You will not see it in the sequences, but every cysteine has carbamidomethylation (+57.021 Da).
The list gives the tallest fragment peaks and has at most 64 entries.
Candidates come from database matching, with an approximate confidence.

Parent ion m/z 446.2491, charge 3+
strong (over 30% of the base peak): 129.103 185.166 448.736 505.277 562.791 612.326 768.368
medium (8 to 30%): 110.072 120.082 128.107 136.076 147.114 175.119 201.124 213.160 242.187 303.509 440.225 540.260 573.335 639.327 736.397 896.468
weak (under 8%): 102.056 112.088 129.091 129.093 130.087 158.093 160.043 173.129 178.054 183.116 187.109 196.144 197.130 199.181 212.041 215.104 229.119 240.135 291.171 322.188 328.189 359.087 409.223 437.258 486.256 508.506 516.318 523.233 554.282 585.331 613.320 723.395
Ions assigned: y1 175.119; y2 322.188; y3 540.260; y4 639.327; y5 768.368; y6 896.468; y6(2+) 448.736; y7(2+) 505.277; y8(2+) 562.791; y9(2+) 612.326; b2 213.160; b3 328.189; y1-NH3 158.093; y3-NH3 523.233; y6-NH3(2+) 440.225; y8-NH3(2+) 554.282; a2 185.166; VD-CO internal 187.109; DL-CO internal 201.124; VD internal 215.104; DL internal 229.119; LK internal 242.187; DLKE internal 486.256; imm. E 102.056; imm. R-NH3 112.088; imm. F 120.082
Assignment: IVDLKEVW(+31.99)FR - 90%
Mods: dioxidation on W8
Formula: C63H97N15O17
Calculated monoisotopic mass: 1335.7187 Da
Precursor mass error: +5.1 ppm
Share of listed intensity explained: 64%
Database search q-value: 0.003
Precursor neutral mass: 1335.725 Da

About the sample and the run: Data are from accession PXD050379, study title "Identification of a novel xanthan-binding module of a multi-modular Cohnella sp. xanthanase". Sample: Cohnella sp. The sample: strain: 56 VKM B-36720; genome: JAZDQE000000000; material: culture supernatant (secretome); extract: in-gel tryptic digest. Protein cleavage by trypsin. The fragmentation method was HCD, and the measurements were made on Q Exactive HF.